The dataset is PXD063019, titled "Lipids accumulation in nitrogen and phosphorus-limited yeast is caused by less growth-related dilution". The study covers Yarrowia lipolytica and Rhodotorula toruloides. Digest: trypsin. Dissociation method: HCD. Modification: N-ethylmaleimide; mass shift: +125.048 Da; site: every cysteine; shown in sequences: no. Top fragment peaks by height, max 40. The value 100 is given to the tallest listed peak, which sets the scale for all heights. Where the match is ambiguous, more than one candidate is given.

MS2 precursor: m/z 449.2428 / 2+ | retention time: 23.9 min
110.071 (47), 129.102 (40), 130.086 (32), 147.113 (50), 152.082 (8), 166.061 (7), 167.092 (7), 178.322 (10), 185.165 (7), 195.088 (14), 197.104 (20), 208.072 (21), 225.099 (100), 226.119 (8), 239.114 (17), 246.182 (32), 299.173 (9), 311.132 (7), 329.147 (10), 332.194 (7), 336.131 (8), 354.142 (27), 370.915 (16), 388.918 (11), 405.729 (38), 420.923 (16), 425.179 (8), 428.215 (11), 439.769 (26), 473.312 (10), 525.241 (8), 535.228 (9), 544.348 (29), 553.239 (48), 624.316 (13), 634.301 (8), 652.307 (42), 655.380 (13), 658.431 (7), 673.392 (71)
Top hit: SHEAGAVVK
How sure: 99%
Mods: none
Molecular formula: C38H64N12O13
Calculated monoisotopic mass: 896.4716 Da
Precursor mass error: -0.6 ppm
Explained intensity: 77%
Backbone bonds with an ion: 7 of 8
Measured neutral mass: 896.471 Da
Stretches of unproven order: G5-A6
Ion assignments:
m/z 225.099: b2
m/z 673.392: y7
m/z 147.113: y1
m/z 553.239: b6
m/z 110.071: immonium H
m/z 652.307: b7
m/z 129.102: y1-H2O
m/z 405.729: y8^2
m/z 246.182: y2
m/z 130.086: y1-NH3
m/z 544.348: y6
m/z 354.142: b3
m/z 197.104: a2
m/z 655.380: y7-H2O
m/z 624.316: a7
m/z 473.312: y5
m/z 329.147: internal-EAGA
m/z 535.228: b6-H2O
m/z 299.173: internal-AGAV
m/z 525.241: a6
m/z 634.301: b7-H2O
m/z 425.179: b4
m/z 336.131: b3-H2O